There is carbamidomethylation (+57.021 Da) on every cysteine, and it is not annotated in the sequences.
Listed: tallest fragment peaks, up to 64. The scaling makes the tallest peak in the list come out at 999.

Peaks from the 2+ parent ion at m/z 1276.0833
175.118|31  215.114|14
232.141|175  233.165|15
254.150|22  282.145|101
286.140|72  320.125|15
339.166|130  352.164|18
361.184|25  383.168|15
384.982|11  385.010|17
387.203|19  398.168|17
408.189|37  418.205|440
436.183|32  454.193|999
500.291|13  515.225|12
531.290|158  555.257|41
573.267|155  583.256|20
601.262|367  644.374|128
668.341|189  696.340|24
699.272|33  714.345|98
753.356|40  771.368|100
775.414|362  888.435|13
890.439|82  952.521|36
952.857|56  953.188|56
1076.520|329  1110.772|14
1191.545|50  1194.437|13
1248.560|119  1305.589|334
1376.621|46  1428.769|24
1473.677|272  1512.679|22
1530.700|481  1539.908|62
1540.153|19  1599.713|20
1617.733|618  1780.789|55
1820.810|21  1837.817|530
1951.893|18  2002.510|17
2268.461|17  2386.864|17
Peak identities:
| m/z | ion |
|---|---|
| 175.118 | y1 +R |
| 232.141 | y2 +G |
| 361.184 | y3 +E |
| 418.205 | y4 +G |
| 531.290 | y5 +I |
| 644.374 | y6 +L |
| 775.414 | y7 +M |
| 890.439 | y8 +D |
| 1076.520 | y9 +W |
| 1191.545 | y10 +D |
| 1248.560 | y11 +G |
| 1305.589 | y12 +G |
| 1376.621 | y13 +A |
| 1473.677 | y14 +P |
| 1530.700 | y15 +G |
| 1617.733 | y16 +S |
| 1780.789 | y17 +Y |
| 1837.817 | y18 +G |
| 282.145 | b3 +(-17.03)-QGL |
| 339.166 | b4 +G |
| 454.193 | b5 +D |
| 601.262 | b6 +F |
| 714.345 | b7 +I |
| 771.368 | b8 +G |
| 215.114 | y2-NH3 |
| 1512.679 | y15-H2O |
| 1599.713 | y16-H2O |
| 436.183 | b5-H2O |
| 583.256 | b6-H2O |
| 696.340 | b7-H2O |
| 753.356 | b8-H2O |
| 254.150 | a3 |
| 573.267 | a6 |
| 286.140 | int. LGD |
| 320.125 | int. GDF |
| 398.168 | int. PAGGD |
Potential peptides: {"(-17.03)-QGLGDFIGYSGPAGGDWDMLIGEGR": "99%"}
Modified residues: cyclisation to pyroglutamate on the N-terminus
Order not fixed by the main ion series: Q1-L3

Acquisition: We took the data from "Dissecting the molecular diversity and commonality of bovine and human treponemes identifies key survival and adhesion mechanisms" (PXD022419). Conditions of this sample: organism: Treponema phagedenis; material: cell pellet. Digestion: trypsin. What were the spectra measured on? Q Exactive.